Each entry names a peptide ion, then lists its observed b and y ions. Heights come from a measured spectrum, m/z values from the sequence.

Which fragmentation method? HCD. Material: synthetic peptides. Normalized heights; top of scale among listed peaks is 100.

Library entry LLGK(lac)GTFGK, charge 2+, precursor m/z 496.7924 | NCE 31
147.113 10 y1
204.134 9 y2
227.175 23 b2
255.140 1 y5^2+
284.197 6 b3
351.203 18 y3
355.198 2 y6^2+
395.229 1 b7^2+
440.250 16 y8^2+
452.250 6 y4
484.313 1 b4
509.272 17 y5
642.382 1 b6
709.388 6 y6
766.409 100 y7
789.451 1 b7
879.493 21 y8

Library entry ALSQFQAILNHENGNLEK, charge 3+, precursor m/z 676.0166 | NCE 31
147.113 5 y1
185.128 5 b2
276.155 3 y2
389.239 1 y3
400.219 1 b4
470.728 1 y8^2+
503.282 1 y4
527.749 1 y9^2+
547.287 1 b5
560.304 1 y5
584.291 1 y10^2+
674.347 1 y6
675.346 100 b6
676.352 48 y12^2+
676.852 5 b12^2+
740.381 1 y13^2+
803.389 1 y7
813.915 5 y14^2+
819.405 1 b15^2+
921.461 3 y16^2+
940.448 1 y8
1054.491 1 y9
1167.575 2 y10
1280.659 2 y11
1351.696 1 y12
1352.696 1 b12
1626.823 1 y14

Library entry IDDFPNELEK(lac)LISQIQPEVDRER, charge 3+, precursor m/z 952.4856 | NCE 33
175.119 9 y1
229.118 12 b2
230.635 2 y3^2+
304.162 2 y2
344.145 50 b3
450.730 6 y7^2+
460.263 9 y3
491.214 2 b4
514.760 2 y8^2+
571.302 2 y9^2+
588.266 1 b5
635.331 1 y10^2+
674.358 1 y5
678.847 9 y11^2+
735.389 8 y12^2+
791.931 11 y13^2+
831.352 1 b7
891.989 17 y14^2+
900.453 3 y7
956.510 17 y15^2+
1013.052 22 y16^2+
1028.512 1 y8
1077.574 12 y17^2+
1134.595 20 y18^2+
1141.083 2 b19^2+
1183.122 100 y19^2+
1256.656 15 y20^2+
1314.169 11 y21^2+
1356.687 2 y11
1371.683 12 y22^2+

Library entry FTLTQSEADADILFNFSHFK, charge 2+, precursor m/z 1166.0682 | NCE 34
147.113 18 y1
249.123 77 b2
294.181 30 y2
362.207 10 b3
431.240 82 y3
463.255 33 b4
518.272 69 y4
665.341 50 y5
779.383 85 y6
926.452 100 y7
1039.536 83 y8
1152.620 44 y9
1179.516 10 b11
1267.647 37 y10
1338.684 71 y11
1453.711 58 y12
1524.748 66 y13
1653.791 34 y14
1740.823 74 y15

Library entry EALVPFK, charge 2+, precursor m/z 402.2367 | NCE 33
147.113 31 y1
201.087 7 b2
294.181 40 y2
314.171 2 b3
391.234 100 y3
490.302 15 y4
603.386 5 y5

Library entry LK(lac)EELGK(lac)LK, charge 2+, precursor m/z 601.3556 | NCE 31
147.113 24 y1
260.197 10 y2
314.207 51 b2
315.713 1 y5^2+
343.192 8 b5^2+
380.234 1 y6^2+
443.250 12 b3
460.313 6 y3
517.334 25 y4
544.814 23 y8^2+
572.293 7 b4
630.419 15 y5
685.377 3 b5
742.398 8 b6
759.461 28 y6
888.504 100 y7
942.514 2 b7
1055.598 1 b8
1088.620 18 y8

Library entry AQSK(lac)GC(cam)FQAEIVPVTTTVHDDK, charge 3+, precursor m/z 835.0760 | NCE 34
147.113 14 y1
200.103 12 b2
244.129 11 b4^2+
262.140 6 y2
377.167 8 y3
514.226 22 y4
556.783 7 y10^2+
613.294 8 y5
714.342 7 y6
815.389 10 y7
844.919 6 b15^2+
916.437 29 y8
945.967 16 b17^2+
1015.505 8 y9
1064.031 37 b19^2+
1112.558 100 y10
1211.627 24 y11

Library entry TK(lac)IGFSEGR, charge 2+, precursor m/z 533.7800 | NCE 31
175.119 35 y1
232.140 11 y2
302.171 72 b2
361.183 5 y3
383.198 1 y7^2+
415.255 8 b3
418.213 5 b7^2+
446.724 1 b8^2+
448.215 8 y4
472.277 5 b4
483.256 2 y8^2+
595.283 3 y5
619.345 1 b5
652.305 79 y6
765.389 100 y7
965.505 6 y8

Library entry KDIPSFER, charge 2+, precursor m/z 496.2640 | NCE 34
175.119 25 y1
244.129 13 b2
304.162 1 y2
318.161 5 y5^2+
357.213 14 b3
451.230 1 y3
538.262 6 y4
635.315 100 y5
748.399 28 y6
863.426 33 y7

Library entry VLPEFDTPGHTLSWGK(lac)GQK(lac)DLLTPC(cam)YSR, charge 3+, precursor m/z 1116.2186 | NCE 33
175.119 100 y1
213.160 25 b2
262.151 13 y2
310.213 32 b3
439.255 27 b4
1093.531 13 b10
1127.562 15 y18^2+

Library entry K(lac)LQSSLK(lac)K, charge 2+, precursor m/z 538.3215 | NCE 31
147.113 100 y1
314.207 76 b2
347.229 40 y2
365.211 17 b6^2+
381.721 4 y6^2+
442.266 40 b3
460.313 16 y3
529.298 1 b4
547.345 14 y4
616.330 6 b5
634.377 56 y5
729.414 4 b6
762.436 57 y6
875.520 28 y7

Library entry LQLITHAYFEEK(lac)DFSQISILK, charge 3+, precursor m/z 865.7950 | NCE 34
147.113 78 y1
187.144 25 y3^2+
242.150 100 b2
260.197 78 y2
355.234 19 b3
373.281 65 y3
468.318 5 b4
706.425 6 b6
777.462 36 b7
909.962 15 y14^2+
945.480 4 y15^2+
1068.536 9 b17^2+
1177.618 13 y19^2+
1818.916 23 y14

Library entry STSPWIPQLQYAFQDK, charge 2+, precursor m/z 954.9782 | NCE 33
147.113 30 y1
262.140 6 y2
373.172 9 b4
390.198 4 y3
537.267 8 y4
559.251 9 b5
608.304 14 y5
771.367 14 y6
817.422 58 y13^2+
1012.510 11 y8
1140.568 6 y9
1237.621 100 y10
1350.705 11 y11

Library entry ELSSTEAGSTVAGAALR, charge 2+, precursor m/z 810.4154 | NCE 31
175.119 28 y1
243.134 33 b2
288.203 7 y2
330.166 14 b3
359.240 18 y3
417.198 3 b4
430.277 4 y4
487.299 32 y5
518.246 6 b5
558.336 41 y6
602.320 2 y13^2+
657.404 24 y7
718.325 3 b7
758.452 28 y8
775.347 2 b8
845.484 28 y9
902.505 100 y10
963.427 1 b10
973.543 70 y11
1062.495 1 b11
1102.585 48 y12
1203.633 21 y13
1290.665 13 y14
1377.697 21 y15
1490.781 1 y16